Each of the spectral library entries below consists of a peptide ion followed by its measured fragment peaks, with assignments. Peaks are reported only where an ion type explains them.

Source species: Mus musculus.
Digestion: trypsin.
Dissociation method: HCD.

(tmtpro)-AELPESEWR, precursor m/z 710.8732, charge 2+
[
	pk 158.092 9 = y1-NH3
	pk 159.092 27 = immonium W
	pk 175.119 38 = y1
	pk 227.103 7 = internal PE
	pk 296.124 4 = internal PES-H2O
	pk 305.215 6 = cleaved tag
	pk 314.135 4 = internal PES
	pk 344.172 20 = y2-NH3
	pk 348.256 6 = a1
	pk 361.198 100 = y2
	pk 376.251 24 = b1
	pk 443.178 5 = internal PESE
	pk 477.298 4 = a2
	pk 505.294 41 = b2
	pk 577.273 40 = y4
	pk 590.383 7 = a3
	pk 618.378 65 = b3
	pk 701.868 15 = p-H2O^2+
	pk 786.342 13 = y6-NH3
	pk 803.368 39 = y6
	pk 816.478 4 = a5
	pk 844.474 32 = b5
	pk 913.494 4 = b6-H2O
	pk 916.452 44 = y7
	pk 931.505 11 = b6
	pk 1032.551 7 = a7
	pk 1042.538 11 = b7-H2O
	pk 1045.495 23 = y8
	pk 1060.548 63 = b7
	pk 1246.627 7 = b8
]
Reliability: high

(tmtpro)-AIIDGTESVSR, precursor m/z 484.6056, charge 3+
[
	pk 175.119 9 = y1
	pk 245.124 5 = y2-NH3
	pk 262.151 10 = y2
	pk 305.214 5 = cleaved tag
	pk 330.669 4 = y6-H2O^2+
	pk 348.256 3 = a1
	pk 359.180 5 = y7-H2O^2+
	pk 361.219 7 = y3
	pk 376.251 39 = b1
	pk 430.242 3 = y4-H2O
	pk 448.251 36 = y4
	pk 461.341 8 = a2
	pk 489.336 100 = b2
	pk 559.283 8 = y5-H2O
	pk 577.293 22 = y5
	pk 602.420 21 = b3
	pk 678.340 6 = y6
	pk 717.352 17 = y7-H2O
	pk 717.445 12 = b4
	pk 735.362 21 = y7
	pk 774.468 8 = b5
	pk 832.379 34 = y8-H2O
	pk 850.389 28 = y8
	pk 857.506 3 = b6-H2O
]
Reliability: high

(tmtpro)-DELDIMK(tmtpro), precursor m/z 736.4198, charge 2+
[
	pk 305.214 8 = cleaved tag
	pk 420.241 31 = b1
	pk 451.320 44 = y1
	pk 521.290 5 = a2
	pk 549.284 20 = b2
	pk 582.361 38 = y2
	pk 634.374 4 = a3
	pk 662.367 19 = b3
	pk 695.444 50 = y3
	pk 727.414 12 = p-H2O^2+
	pk 777.394 100 = b4
	pk 810.471 19 = y4
	pk 890.478 42 = b5
	pk 923.553 15 = y5
	pk 993.523 3 = a6
	pk 1021.518 32 = b6
	pk 1052.597 21 = y6
]
Reliability: high

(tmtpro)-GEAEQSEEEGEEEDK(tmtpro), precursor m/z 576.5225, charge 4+
[
	pk 159.076 5 = internal EG-CO
	pk 169.061 4 = internal EG-H2O
	pk 187.071 22 = internal EG
	pk 189.087 5 = internal SE-CO
	pk 199.071 13 = internal SE-H2O
	pk 201.087 10 = internal EA
	pk 217.082 13 = internal SE
	pk 226.164 7 = y1^2+
	pk 231.098 6 = internal EE-CO
	pk 241.082 41 = internal EE-H2O
	pk 259.093 32 = internal EE
	pk 283.677 14 = y2^2+
	pk 298.104 16 = internal EEG-H2O
	pk 305.214 11 = cleaved tag
	pk 316.114 16 = internal EEG
	pk 328.114 5 = internal SEE-H2O
	pk 339.193 6 = y3-H2O^2+
	pk 346.125 8 = internal SEE
	pk 362.236 6 = b1
	pk 445.157 6 = internal EEEG
	pk 451.320 81 = y1
	pk 491.279 47 = b2
	pk 534.321 5 = a3
	pk 544.306 5 = b3-H2O
	pk 562.316 72 = b3
	pk 566.347 100 = y2
	pk 663.364 6 = a4
	pk 677.380 12 = y3-H2O
	pk 691.359 69 = b4
	pk 695.390 40 = y3
	pk 806.423 8 = y4-H2O
	pk 819.418 39 = b5
	pk 824.433 17 = y4
	pk 888.440 7 = b6-H2O
	pk 906.450 13 = b6
	pk 1010.497 10 = y6
	pk 1017.482 6 = b7-H2O
	pk 1035.493 17 = b7
	pk 1164.535 11 = b8
	pk 1293.579 5 = b9
]
Reliability: high

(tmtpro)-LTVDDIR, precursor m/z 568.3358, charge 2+
[
	pk 158.092 2 = y1-NH3
	pk 175.119 15 = y1
	pk 201.123 2 = internal TV
	pk 271.177 4 = y2-NH3
	pk 288.203 100 = y2
	pk 305.213 2 = cleaved tag
	pk 390.303 1 = a1
	pk 403.230 9 = y3
	pk 418.298 7 = b1
	pk 519.346 5 = b2
	pk 559.330 2 = p-H2O^2+
	pk 618.415 3 = b3
	pk 718.373 2 = y6
	pk 733.441 10 = b4
	pk 848.468 64 = b5
	pk 961.555 2 = b6
]
Reliability: fairly high